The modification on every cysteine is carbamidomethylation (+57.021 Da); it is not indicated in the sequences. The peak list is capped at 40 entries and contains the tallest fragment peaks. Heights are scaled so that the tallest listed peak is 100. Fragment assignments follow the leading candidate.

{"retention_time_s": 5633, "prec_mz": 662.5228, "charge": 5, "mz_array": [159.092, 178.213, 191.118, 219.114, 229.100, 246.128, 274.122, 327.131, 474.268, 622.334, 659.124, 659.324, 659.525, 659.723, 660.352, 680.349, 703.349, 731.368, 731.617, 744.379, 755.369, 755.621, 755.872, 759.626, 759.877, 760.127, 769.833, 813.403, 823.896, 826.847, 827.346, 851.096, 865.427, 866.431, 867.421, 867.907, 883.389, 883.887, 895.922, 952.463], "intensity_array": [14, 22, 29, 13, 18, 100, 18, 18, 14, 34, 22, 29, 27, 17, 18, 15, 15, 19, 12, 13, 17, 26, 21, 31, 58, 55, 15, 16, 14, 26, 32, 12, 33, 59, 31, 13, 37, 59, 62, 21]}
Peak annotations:
474.268	y4
660.352	y5 +W
622.334	y10^2+
823.896	y13^2+ +CQD
867.421	y14^2+ +S
895.922	y15^2+ +G
952.463	y16^2+ +I
813.403	y20^3+
851.096	y21^3+ +L
274.122	b2 +CL
703.349	b11^2+
246.128	a2
659.124	precursor-NH3^5+
159.092	W immonium
659.324	precursor-NH3^5+ isotope
659.525	precursor-NH3^5+ 2nd isotope
659.723	precursor-NH3^5+ 3rd isotope
First choice: CLNNQQLHFLHIGSCQDGRQLEWGLER [90%]
PTMs: only the fixed ones
Precursor mass error: +1.5 ppm
Backbone bonds with an ion: 10 of 26
Order taken from the database: C1-L2, N3-Q6, H8-H11, C15-D17, G18-E22, G24-R27

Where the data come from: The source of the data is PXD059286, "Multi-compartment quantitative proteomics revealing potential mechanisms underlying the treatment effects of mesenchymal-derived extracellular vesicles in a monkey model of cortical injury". Organism of origin: Macaca mulatta. Sample details: material: depleted plasma; health: cortical injury of primary motor cortex; time: 14 days after injury (before second infusion). Proteins were cut into peptides with trypsin. Data were collected with HCD fragmentation on Orbitrap Fusion Lumos.